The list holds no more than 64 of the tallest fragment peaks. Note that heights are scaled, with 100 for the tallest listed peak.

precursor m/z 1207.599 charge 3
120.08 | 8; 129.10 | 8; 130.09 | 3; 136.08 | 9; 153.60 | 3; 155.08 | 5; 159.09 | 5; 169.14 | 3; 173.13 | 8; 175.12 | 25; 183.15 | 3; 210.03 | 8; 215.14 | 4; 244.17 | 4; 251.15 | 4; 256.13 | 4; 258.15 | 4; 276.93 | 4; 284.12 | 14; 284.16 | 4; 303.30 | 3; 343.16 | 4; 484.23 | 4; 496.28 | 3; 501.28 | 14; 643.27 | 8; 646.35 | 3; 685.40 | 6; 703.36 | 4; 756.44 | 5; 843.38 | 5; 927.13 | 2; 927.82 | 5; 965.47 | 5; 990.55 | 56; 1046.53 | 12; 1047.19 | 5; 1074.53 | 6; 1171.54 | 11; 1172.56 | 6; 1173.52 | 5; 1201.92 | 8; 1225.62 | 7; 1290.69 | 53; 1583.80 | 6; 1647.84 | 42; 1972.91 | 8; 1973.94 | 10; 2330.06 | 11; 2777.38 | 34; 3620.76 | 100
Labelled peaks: 175.12 -> y1 +R; 501.28 -> y4 +PTQ; 756.44 -> y6 +VR; 990.55 -> y8 +AY; 1290.69 -> y11 +KGD; 703.36 -> y12++ +N[Deamidated]; 1647.84 -> y14 +LE; 1225.62 -> y21++; 484.23 -> b5; 843.38 -> b8 +PFN[Deamidated]; 1171.54 -> b11 +GRD; 1973.94 -> b18; 173.13 -> a2; 1201.92 -> prec-NH3+++; 3620.76 -> prec; 155.08 -> internal PG; 215.14 -> internal LT; 284.12 -> internal PGE; 643.27 -> internal PGEPFN[Deamidated]; 120.08 -> Imm-F; 136.08 -> Imm-Y; 159.09 -> Imm-W
Ranked matches:
- SLPGEPFN[Deamidated]GRDWSLTTVDLEN[Deamidated]KGDAYVRPTQR - medium
Precursor neutral mass: 3619.775 Da

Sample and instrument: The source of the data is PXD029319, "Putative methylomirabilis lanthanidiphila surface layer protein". Taxonomy: Candidatus Methylomirabilis lanthanidiphila. Conditions of this sample: material: enriched S-layer patches from bioreactor enrichment culture; medium: nitrite mineral medium with methane; extract: S-layer enrichment (SDS boiling, ultracentrifugation). The protein sample was treated with trypsin for digestion. Data were collected on Q Exactive.